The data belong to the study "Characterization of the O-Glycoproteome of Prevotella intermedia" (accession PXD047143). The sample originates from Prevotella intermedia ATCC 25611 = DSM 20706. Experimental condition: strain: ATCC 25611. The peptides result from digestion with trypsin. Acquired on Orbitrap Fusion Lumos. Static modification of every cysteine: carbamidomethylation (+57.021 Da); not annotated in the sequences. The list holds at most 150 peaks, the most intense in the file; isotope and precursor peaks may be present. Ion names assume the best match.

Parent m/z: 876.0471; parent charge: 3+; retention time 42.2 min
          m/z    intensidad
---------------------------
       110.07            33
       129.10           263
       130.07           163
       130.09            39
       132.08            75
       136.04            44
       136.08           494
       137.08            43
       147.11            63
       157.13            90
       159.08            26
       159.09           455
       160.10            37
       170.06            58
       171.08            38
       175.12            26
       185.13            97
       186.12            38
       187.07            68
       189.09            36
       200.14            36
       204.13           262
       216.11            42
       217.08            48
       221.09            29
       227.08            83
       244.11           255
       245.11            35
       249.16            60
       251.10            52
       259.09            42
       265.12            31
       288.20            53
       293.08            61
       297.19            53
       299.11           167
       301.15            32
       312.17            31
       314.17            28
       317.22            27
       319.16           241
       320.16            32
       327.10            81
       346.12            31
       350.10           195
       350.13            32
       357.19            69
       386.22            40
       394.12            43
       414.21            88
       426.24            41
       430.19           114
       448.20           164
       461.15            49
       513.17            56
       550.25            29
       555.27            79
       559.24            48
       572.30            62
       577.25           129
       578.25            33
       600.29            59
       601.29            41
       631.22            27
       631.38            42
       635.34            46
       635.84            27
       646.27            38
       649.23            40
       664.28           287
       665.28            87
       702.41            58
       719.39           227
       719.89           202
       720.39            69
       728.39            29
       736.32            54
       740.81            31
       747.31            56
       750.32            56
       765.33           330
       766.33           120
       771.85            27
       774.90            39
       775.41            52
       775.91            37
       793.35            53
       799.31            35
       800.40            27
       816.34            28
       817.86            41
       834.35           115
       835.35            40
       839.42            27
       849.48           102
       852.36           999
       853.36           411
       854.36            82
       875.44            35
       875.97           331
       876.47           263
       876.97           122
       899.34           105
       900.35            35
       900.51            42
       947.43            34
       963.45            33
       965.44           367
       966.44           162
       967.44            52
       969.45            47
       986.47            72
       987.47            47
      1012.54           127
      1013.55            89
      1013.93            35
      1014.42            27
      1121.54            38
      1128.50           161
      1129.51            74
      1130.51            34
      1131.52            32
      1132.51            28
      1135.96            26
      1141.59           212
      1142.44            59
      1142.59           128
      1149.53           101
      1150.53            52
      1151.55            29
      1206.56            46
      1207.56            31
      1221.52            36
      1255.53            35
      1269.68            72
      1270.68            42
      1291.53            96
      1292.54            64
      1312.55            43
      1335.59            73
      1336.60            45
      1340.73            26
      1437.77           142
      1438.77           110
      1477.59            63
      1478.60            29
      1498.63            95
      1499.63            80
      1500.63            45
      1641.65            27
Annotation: y8 852.36, imm. Y 136.08, imm. W 159.09, y8 iso1 853.36, y9 965.44, y7 765.33, y6 664.28, y1-H2O 129.10, y2 204.13, b2 244.11, y3 319.16, int GEM[Dioxidation] 350.10, int M[Dioxidation]Y-CO 299.11, y4 448.20, y9 iso1 966.44, y10 1128.50, y5 577.25, y7 iso1 766.33, y8-H2O 834.35, y4-H2O 430.19, b9 1149.53, y11 1291.53, b12 1498.63, b4 414.21, y6 iso1 665.28, y8 iso2 854.36, int M[Dioxidation]Y 327.10, b12 iso1 1499.63, y10 iso1 1129.51, b11 1335.59, b8 986.47, b3 357.19, int GE 187.07, y11 iso1 1292.54, y13 1477.59, y1 147.11, a5 572.30, int EM[Dioxidation] 293.08, b5 600.29, int YGEM[Dioxidation] 513.17, y7-H2O 747.31, y9 iso2 967.44, b9 iso1 1150.53, int SEED 461.15, int SE 217.08, y5-H2O 559.24, b8 iso1 987.47, b8-NH3 969.45, b10 1206.56, b12 iso2 1500.63, b11 iso1 1336.60, imm. Y iso1 137.08, a2 216.11, int EE 259.09, b5 iso1 601.29, y8-H2O iso1 835.35, a4 386.22, y1-NH3 130.09, y2-H2O 186.12, a9 1121.54, y11^2 646.27, int ST-H2O 171.08, imm. W iso1 160.10, int ST 189.09, y17^2 1013.93, b2 iso1 245.11, y9-H2O 947.43, y10 iso2 1130.51, y5 iso1 578.25, y3-H2O 301.15, int EYG 350.13, y3 iso1 320.16, b10 iso1 1207.56, int SEE 346.12, b12-H2O^2 740.81, int KEEY 550.25, b6 728.39, y13 iso1 1478.60, int YG 221.09, b9-NH3 1132.51, b7-H2O 839.42, y17^2 iso1 1014.42, int GE-CO 159.08
Rank 1: WGLGWKEEYGEM[Dioxidation]YLSTSEEDGK
Probability: 0.90
Mass error: -0.9 ppm
Intensity explained: 65%
Bonds covered: 19 of 21
Observed mass: 2625.119 Da
Order not shown by the fragments: W1-G2